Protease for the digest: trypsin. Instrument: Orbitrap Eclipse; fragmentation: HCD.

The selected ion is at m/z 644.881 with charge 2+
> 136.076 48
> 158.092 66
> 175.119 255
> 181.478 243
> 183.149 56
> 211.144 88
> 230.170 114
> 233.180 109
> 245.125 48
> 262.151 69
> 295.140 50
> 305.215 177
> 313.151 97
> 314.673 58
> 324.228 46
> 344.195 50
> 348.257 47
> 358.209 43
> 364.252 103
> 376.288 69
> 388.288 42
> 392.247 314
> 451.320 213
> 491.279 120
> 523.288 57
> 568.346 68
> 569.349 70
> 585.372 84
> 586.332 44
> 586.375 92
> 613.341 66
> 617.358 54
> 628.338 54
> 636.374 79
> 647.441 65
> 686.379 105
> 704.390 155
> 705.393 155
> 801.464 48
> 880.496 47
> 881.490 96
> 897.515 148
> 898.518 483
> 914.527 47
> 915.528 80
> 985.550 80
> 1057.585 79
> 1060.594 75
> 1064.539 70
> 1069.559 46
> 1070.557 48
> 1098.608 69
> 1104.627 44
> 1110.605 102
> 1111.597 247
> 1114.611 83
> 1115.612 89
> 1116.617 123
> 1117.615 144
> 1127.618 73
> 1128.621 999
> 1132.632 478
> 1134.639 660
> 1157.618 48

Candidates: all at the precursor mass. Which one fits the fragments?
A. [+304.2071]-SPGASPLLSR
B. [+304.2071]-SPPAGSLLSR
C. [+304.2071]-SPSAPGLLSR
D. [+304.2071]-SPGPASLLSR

A fits best. The number of matched b and y ions is 8 for A, 5 for B, 5 for C and 5 for D.

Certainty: 0.99
Ion assignments: 175.119 -> y1; 262.151 -> y2; 585.372 -> y5; 897.515 -> y9; 392.247 -> b1; 617.358 -> b4; 704.390 -> b5; 914.527 -> b7; 158.092 -> y1-17; 245.125 -> y2-17; 358.209 -> y3-17; 568.346 -> y5-17; 880.496 -> y9-17; 686.379 -> b5-18; 364.252 -> a1; 636.374 -> parent-17(2+); 313.151 -> internal-PGAS; 324.228 -> internal-PLL; 523.288 -> internal-PGASPL; 305.215 -> intact tag